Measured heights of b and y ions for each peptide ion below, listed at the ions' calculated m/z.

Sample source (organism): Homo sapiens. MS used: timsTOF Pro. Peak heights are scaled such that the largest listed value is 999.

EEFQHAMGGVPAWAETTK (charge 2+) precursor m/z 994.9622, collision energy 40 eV
349.208|781 "y3"
406.161|700 "b3"
549.288|103 "y5"
671.278|999 "b5"
742.315|919 "b6"
873.356|448 "b7"
903.457|333 "y8"
930.377|459 "b8"
987.399|471 "b9"
1116.568|723 "y11"

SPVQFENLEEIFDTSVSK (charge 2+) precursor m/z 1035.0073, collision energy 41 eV
412.219|679 "b4"
521.293|562 "y5"
559.287|213 "b5"
636.320|107 "y6"
688.330|999 "b6"
783.388|659 "y7"
915.457|815 "b8"
1154.558|630 "y10"
1173.542|204 "b10"
1267.642|349 "y11"
1381.685|233 "y12"

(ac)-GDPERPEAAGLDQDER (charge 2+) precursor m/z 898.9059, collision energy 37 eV
304.162|958 "y2"
547.247|724 "y4"
597.263|999 "b5"
694.315|897 "b6"
832.380|92 "y7"
894.395|846 "b8"
903.417|408 "y8"
974.454|214 "y9"
1200.549|235 "y11"
1250.565|714 "b12"

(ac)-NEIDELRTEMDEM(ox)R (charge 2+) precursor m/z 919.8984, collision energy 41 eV
566.224|510 "y4"
643.257|936 "b5"
756.341|999 "b6"
912.442|289 "b7"
1083.456|200 "y8"
1196.540|468 "y9"

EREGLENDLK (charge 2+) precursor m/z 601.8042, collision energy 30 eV
260.197|474 "y2"
375.224|999 "y3"
415.194|237 "b3"
472.215|621 "b4"
489.267|318 "y4"
585.299|340 "b5"
618.309|525 "y5"
714.342|326 "b6"
788.415|488 "y7"
828.385|651 "b7"
917.457|451 "y8"
943.412|451 "b8"
1056.496|392 "b9"
1073.559|340 "y9"

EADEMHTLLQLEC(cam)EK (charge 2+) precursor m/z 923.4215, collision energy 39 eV
565.229|788 "y4"
678.313|487 "y5"
713.256|199 "b6"
814.304|999 "b7"
919.455|455 "y7"

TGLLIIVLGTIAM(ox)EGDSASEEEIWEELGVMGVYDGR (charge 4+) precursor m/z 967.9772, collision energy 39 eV
272.160|999 "b3"
498.329|719 "b5"
609.299|838 "y5"
710.481|533 "b7"
823.565|440 "b8"
953.451|533 "y9"
981.634|237 "b10"
1195.578|508 "y11"